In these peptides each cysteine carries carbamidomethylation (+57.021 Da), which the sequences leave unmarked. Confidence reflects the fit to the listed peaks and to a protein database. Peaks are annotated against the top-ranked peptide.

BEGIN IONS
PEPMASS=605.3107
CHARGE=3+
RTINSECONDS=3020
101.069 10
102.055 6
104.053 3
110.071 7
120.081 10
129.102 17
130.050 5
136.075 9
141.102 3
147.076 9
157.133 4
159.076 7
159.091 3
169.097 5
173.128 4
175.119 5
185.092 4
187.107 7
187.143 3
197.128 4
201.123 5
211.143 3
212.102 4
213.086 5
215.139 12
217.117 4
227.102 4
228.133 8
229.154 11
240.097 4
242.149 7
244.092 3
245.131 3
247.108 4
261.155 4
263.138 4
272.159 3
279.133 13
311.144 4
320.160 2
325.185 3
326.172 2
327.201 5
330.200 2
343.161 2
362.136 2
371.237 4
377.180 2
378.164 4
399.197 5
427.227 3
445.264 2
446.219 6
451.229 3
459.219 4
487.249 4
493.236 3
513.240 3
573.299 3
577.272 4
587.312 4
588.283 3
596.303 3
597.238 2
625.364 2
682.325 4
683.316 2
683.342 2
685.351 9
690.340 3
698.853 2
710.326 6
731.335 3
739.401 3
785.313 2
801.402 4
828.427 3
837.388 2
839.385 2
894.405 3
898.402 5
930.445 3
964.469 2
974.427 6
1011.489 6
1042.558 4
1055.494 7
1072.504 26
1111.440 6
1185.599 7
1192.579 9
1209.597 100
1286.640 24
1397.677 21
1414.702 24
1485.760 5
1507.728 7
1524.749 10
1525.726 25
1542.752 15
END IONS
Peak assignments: 175.12: y(1) +R; 445.26: y(3) +NR; 1072.50: y(9); 1185.60: y(10) +L; 1286.64: y(11) +T; 1414.70: y(12) +Q; 1542.75: y(13) +Q; 828.43: y(14)^2 +L; 159.08: b(2) +SA; 272.16: b(3) +L; 1055.49: y(9)-NH3; 1397.68: y(12)-NH3; 698.85: y(12)-H2O^2; 1524.75: y(13)-H2O; 1525.73: y(13)-NH3; 102.06: immonium E
Candidate: SALQQTLPAENTDNRR
Certainty: 99%
Modifications: none
Cleavages seen: 8 of 15
Protein: Eukaryotic translation initiation factor 4 gamma 1 (Eif4g1, Q6NZJ6)
Protein positions: 1126-1141
Taxon: Mus musculus
Observed mass: 1812.910 Da
Residues whose order the peaks leave open: S1-A2, P8-D13, N14-R15

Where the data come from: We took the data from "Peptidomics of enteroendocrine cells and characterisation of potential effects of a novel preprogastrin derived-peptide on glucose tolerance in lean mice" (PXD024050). This sample is of Mus musculus origin. Was there a digestion step? No, the peptides were measured without protease treatment. The mass spectrometer used for acquisition was Q Exactive.